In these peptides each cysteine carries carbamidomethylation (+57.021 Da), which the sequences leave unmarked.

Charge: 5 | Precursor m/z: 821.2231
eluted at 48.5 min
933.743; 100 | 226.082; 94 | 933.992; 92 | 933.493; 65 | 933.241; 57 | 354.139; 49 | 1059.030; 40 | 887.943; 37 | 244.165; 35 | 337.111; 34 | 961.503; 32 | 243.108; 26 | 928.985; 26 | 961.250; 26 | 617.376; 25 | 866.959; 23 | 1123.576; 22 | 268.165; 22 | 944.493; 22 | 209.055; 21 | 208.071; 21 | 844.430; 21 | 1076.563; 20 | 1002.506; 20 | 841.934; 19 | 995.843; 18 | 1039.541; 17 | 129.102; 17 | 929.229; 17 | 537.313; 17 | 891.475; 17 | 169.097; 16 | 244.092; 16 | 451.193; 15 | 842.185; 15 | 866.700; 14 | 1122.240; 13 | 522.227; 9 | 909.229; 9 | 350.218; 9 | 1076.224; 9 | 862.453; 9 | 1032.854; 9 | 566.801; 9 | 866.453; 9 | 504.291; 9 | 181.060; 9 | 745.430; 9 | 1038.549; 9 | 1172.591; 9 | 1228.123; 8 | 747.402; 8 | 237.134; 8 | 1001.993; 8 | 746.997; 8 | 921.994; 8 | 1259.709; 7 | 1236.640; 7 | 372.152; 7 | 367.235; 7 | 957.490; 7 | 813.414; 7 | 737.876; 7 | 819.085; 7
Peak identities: 244.165 y2 +PK; 566.801 y9++; 737.876 y12++ +LND; 844.430 y15++ +GGV; 887.943 y16++ +S; 944.493 y17++ +L; 1001.993 y18++ +D; 1059.030 y19++ +N; 1172.591 y21++ +VK; 1236.640 y22++ +Q; 862.453 y23+++ +I; 995.843 y28+++; 1076.224 y30+++ +LQ; 244.092 b2 +EN; 372.152 b3 +Q; 928.985 b18++; 129.102 y1-H2O; 1228.123 y22-NH3++; 226.082 b2-H2O; 354.139 b3-H2O; 451.193 b4-H2O; 522.227 b5-H2O; 243.108 GQG internal; 268.165 PAV internal; 350.218 VHL internal; 367.235 PAVV internal; 504.291 PAVVH internal; 617.376 PAVVHL internal; 1076.563 y30+++ M+1
Possible peptides: {"ENQPAVVHLQGQGSAIQVKNDLSGGVLNDWSRITMNPK via the M+1 peak": "90%"}
Matched intensity: 43%
Backbone bonds with an ion: 16 of 37
Taxon: Homo sapiens
Measured neutral mass: 4101.079 Da (M+1 peak)
Residues the ladder does not order: E1-N2, P4-H8, L9-Q10, G11-A15, G24-V26, L27-D29, W30-N36, P37-K38

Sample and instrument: The sample was taken from Homo sapiens. Proteins were digested with trypsin. Peptides were fragmented with HCD.